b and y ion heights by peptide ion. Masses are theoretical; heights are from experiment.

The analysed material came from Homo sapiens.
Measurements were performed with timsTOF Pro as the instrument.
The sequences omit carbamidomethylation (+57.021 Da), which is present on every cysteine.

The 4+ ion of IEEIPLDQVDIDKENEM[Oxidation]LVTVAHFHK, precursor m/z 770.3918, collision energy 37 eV
mass=243.134, height=5630 = b2
mass=284.172, height=2297 = y2
mass=284.653, height=3694 = y4^2+
mass=372.177, height=10000 = b3
mass=420.230, height=3513 = y7^2+
mass=431.240, height=2703 = y3
mass=469.764, height=2927 = y8^2+
mass=485.261, height=3694 = b4
mass=526.306, height=1937 = y9^2+
mass=568.299, height=1577 = y4
mass=582.313, height=1351 = b5
mass=599.824, height=2162 = y10^2+
mass=639.336, height=2072 = y5
mass=664.345, height=2522 = y11^2+
mass=738.405, height=1081 = y6
mass=810.424, height=2028 = b7
mass=839.452, height=3604 = y7
mass=849.935, height=2072 = y14^2+
mass=876.439, height=1892 = b15^2+
mass=907.449, height=2974 = y15^2+
mass=938.521, height=3289 = y8
mass=963.991, height=2117 = y16^2+
mass=1021.504, height=2927 = y17^2+
mass=1051.605, height=496 = y9
mass=1071.020, height=2927 = b18^2+
mass=1071.038, height=2747 = y18^2+
mass=1135.068, height=2522 = y19^2+
mass=1192.581, height=2388 = y20^2+
mass=1249.123, height=1396 = y21^2+
mass=1265.662, height=450 = b11
mass=1297.650, height=2207 = y22^2+
mass=1327.683, height=496 = y11

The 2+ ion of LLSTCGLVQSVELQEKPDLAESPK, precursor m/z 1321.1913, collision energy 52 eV
mass=331.198, height=10000 = y3
mass=460.240, height=7793 = y4
mass=531.277, height=7354 = y5
mass=632.307, height=4558 = b6
mass=644.361, height=5884 = y6
mass=745.391, height=3970 = b7
mass=759.388, height=6763 = y7
mass=856.441, height=9414 = y8
mass=1158.619, height=5000 = b11

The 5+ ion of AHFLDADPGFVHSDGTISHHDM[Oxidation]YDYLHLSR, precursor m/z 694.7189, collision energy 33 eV
mass=209.103, height=5293 = b2
mass=256.651, height=2036 = y4^2+
mass=262.151, height=3711 = y2
mass=313.193, height=3394 = y5^2+
mass=356.172, height=2399 = b3
mass=375.235, height=4119 = y3
mass=469.256, height=2986 = b4
mass=512.294, height=10000 = y4
mass=584.283, height=5791 = b5
mass=607.287, height=2036 = y9^2+
mass=625.378, height=2217 = y5
mass=654.312, height=4390 = b12^2+
mass=655.320, height=2262 = b6
mass=664.801, height=5024 = y10^2+
mass=733.330, height=4209 = y11^2+
mass=755.341, height=453 = b14^2+
mass=770.347, height=498 = b7
mass=788.441, height=453 = y6
mass=845.376, height=3530 = y13^2+
mass=867.400, height=1538 = b8
mass=890.918, height=1765 = b17^2+
mass=901.918, height=2217 = y14^2+
mass=903.468, height=4072 = y7
mass=924.421, height=4253 = b9
mass=934.434, height=679 = b18^2+
mass=952.441, height=1901 = y15^2+
mass=1038.466, height=2172 = y17^2+
mass=1066.532, height=1131 = y8
mass=1071.489, height=1041 = b10
mass=1081.982, height=2805 = y18^2+
mass=1150.511, height=1041 = y19^2+
mass=1200.045, height=3213 = y20^2+
mass=1302.090, height=2671 = y22^2+
mass=1328.594, height=1628 = y10
mass=1350.617, height=995 = y23^2+
mass=1465.653, height=1131 = y11

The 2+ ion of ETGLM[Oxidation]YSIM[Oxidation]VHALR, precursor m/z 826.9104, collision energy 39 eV
mass=231.098, height=4353 = b2
mass=288.119, height=5649 = b3
mass=288.203, height=5928 = y2
mass=359.240, height=6943 = y3
mass=401.203, height=7036 = b4
mass=496.299, height=7871 = y4
mass=548.238, height=10000 = b5
mass=595.367, height=6479 = y5
mass=711.302, height=3889 = b6
mass=742.403, height=5186 = y6
mass=855.487, height=2407 = y7
mass=911.418, height=926 = b8
mass=942.519, height=3518 = y8
mass=1058.453, height=2964 = b9
mass=1105.582, height=7222 = y9
mass=1252.618, height=4629 = y10

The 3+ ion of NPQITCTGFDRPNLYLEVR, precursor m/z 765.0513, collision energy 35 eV
mass=274.187, height=7979 = y2
mass=340.162, height=9521 = b3
mass=516.314, height=6665 = y4
mass=580.333, height=10000 = y9^2+
mass=645.798, height=7261 = b11^2+
mass=679.377, height=2739 = y5
mass=714.324, height=3215 = b6
mass=739.891, height=1310 = y12^2+
mass=790.415, height=3096 = y13^2+
mass=792.461, height=3691 = y6
mass=807.888, height=7144 = b14^2+
mass=870.430, height=6787 = y14^2+
mass=872.393, height=4167 = b8
mass=906.504, height=6069 = y7
mass=920.954, height=8691 = y15^2+
mass=977.496, height=5713 = y16^2+
mass=1003.557, height=4761 = y8
mass=1019.461, height=1310 = b9
mass=1041.526, height=3928 = y17^2+
mass=1060.017, height=4404 = b18^2+
mass=1090.052, height=7144 = y18^2+

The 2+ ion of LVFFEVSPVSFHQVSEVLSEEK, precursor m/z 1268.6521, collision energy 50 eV
mass=360.228, height=8584 = b3
mass=492.230, height=10000 = y4
mass=605.314, height=4622 = y5
mass=704.383, height=3962 = y6
mass=735.408, height=2737 = b6
mass=920.457, height=5850 = y8
mass=1105.593, height=5093 = b10
mass=1147.584, height=2170 = y10
mass=1284.643, height=5474 = y11
mass=1518.743, height=2642 = y13